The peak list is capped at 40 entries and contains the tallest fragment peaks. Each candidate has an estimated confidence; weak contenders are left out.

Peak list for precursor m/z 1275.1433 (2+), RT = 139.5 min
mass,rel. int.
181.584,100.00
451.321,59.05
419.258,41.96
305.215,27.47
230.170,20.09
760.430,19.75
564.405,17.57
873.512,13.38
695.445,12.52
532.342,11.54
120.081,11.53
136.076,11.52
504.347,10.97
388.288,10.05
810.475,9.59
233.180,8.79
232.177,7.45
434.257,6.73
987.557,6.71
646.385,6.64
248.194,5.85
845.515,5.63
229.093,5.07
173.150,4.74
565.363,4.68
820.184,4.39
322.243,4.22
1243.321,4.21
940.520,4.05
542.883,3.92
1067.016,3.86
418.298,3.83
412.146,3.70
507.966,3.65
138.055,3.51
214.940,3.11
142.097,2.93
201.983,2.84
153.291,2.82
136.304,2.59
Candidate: [TMTpro]-NINNLNS[Phospho]LDDLEDMIK[TMTpro] 99%
Mods: a TMTpro tag on the N-terminus, phosphorylation on S7 and a TMTpro tag on K16; Elemental formula: C93[13C]14H180N23[15N]4O39PS; Calculated monoisotopic mass: 2548.2741 Da; Mass error: -0.8 ppm; Matched intensity: 50%; Bond coverage: 10 of 15; Source protein: Protein kinase domain-containing protein (PF3D7_1112100, Q8IIP2); Protein positions: 2039-2054; Protein's organism: Plasmodium falciparum
Fragment ions: 451.321 y1+; 564.405 y2+; 695.445 y3+; 810.475 y4+; 419.258 b1+; 532.342 b2+; 646.385 b3+; 760.430 b4+; 873.512 b5+; 987.557 b6+; 504.347 a2+; 845.515 a5+; 229.093 int NN; 305.215 tag ion

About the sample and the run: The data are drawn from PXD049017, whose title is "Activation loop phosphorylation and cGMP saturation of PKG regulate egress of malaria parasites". Sample: Plasmodium falciparum 3D7. Experimental condition: strain: 3D7; material: schizonts; treatment: compound 2 for 2 h then washout for 15 min; extract: phosphopeptides (SMOAC TiO2 and Fe-NTA), high pH reversed-phase fraction; tmt mix: PKG-GFP control, pkg T695A and pkg T695E lines (rapamycin treated), 3 biological x 2 technical replicates; fraction: 4. The sample was digested using trypsin. Fragment spectra were generated by HCD and measured on Orbitrap Eclipse.